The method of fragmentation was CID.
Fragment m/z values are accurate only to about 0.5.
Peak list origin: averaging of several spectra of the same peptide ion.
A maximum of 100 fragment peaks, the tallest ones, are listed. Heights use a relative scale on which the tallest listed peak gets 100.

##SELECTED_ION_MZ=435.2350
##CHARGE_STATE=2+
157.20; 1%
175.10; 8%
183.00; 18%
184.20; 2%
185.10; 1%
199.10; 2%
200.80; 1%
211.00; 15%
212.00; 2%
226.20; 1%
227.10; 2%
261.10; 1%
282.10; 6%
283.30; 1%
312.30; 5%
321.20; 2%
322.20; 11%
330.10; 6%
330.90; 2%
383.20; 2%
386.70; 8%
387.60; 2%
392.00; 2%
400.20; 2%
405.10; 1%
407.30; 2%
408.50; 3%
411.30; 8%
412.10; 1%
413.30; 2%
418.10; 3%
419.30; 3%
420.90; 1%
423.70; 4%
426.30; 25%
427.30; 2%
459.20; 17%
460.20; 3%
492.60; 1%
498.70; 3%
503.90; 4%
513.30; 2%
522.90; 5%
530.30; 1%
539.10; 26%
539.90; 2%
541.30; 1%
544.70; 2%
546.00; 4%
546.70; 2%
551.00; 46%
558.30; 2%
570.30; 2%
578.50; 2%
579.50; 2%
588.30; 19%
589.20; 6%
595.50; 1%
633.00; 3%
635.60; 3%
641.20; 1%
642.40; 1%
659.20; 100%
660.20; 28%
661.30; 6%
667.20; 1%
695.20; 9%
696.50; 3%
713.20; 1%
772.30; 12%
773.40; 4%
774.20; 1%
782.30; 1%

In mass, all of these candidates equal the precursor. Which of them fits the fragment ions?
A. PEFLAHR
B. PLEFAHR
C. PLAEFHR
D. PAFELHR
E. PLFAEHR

The peptide is PLAEFHR (C). The number of matched b and y ions is 9 for A, 11 for B, 13 for C, 6 for D and 9 for E.

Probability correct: 99%
Peak labels: y(1) (175.10) | a(2) (183.00) | b(2) (211.00) | b(3) (282.10) | y(2) (312.30) | y(5)^2+ (330.10) | y(6)^2+ (386.70) | b(4) (411.30) | b(4) iso1 (412.10) | parent-H2O^2+ (426.30) | y(3) (459.20) | y(3) iso1 (460.20) | y(4) (588.30) | y(4) iso1 (589.20) | y(5) (659.20) | y(5) iso1 (660.20) | b(6) (695.20) | y(6) (772.30) | y(6) iso1 (773.40)